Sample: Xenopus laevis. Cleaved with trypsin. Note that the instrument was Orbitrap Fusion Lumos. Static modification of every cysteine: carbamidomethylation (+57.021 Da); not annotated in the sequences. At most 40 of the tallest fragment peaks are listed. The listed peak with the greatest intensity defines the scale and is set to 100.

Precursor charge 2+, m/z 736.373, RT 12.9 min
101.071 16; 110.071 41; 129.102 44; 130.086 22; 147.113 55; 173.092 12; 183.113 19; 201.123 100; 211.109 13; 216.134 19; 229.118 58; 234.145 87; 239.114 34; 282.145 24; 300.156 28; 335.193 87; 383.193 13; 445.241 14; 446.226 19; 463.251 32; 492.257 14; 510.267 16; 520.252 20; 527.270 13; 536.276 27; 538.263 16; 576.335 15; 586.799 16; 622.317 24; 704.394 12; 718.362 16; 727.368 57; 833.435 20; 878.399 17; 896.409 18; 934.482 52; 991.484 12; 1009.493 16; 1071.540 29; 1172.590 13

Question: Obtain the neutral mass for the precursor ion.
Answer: The value is 1470.731 Da, the product of (m/z − 1.00728) and 2.

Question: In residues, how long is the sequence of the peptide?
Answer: Residue count: 13.

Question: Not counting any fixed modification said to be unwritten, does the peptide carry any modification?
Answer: Negative.

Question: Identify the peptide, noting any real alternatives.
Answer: EVATHTEQIQTSK - almost certain, 99%

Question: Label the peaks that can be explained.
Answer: 101.071 (imm Q), 110.071 (imm H), 129.102 (y1-H2O), 130.086 (y1-NH3), 147.113 (y1), 173.092 (internal AT), 201.123 (a2), 211.109 (b2-H2O), 216.134 (y2-H2O), 229.118 (b2), 234.145 (y2), 239.114 (internal TH), 282.145 (b3-H2O), 300.156 (b3), 335.193 (y3), 383.193 (b4-H2O), 445.241 (y4-H2O), 446.226 (y4-NH3), 463.251 (y4), 510.267 (a5), 520.252 (b5-H2O), 527.270 (y9-H2O^2), 536.276 (y9^2), 538.263 (b5), 576.335 (y5), 586.799 (y10^2), 622.317 (y11^2), 704.394 (y6), 727.368 (parent-H2O^2), 833.435 (y7), 878.399 (b8-H2O), 896.409 (b8), 934.482 (y8), 991.484 (b9-H2O), 1009.493 (b9), 1071.540 (y9), 1172.590 (y10)

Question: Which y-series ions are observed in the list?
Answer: y1, y2, y3, y4, y5, y6, y7, y8, y9, y10 and y11.

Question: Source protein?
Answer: Keratin, type I cytoskeletal 19 (krt19.S, Q05AX6), residues 320 to 332 (not unique: other genes encoding it, 3).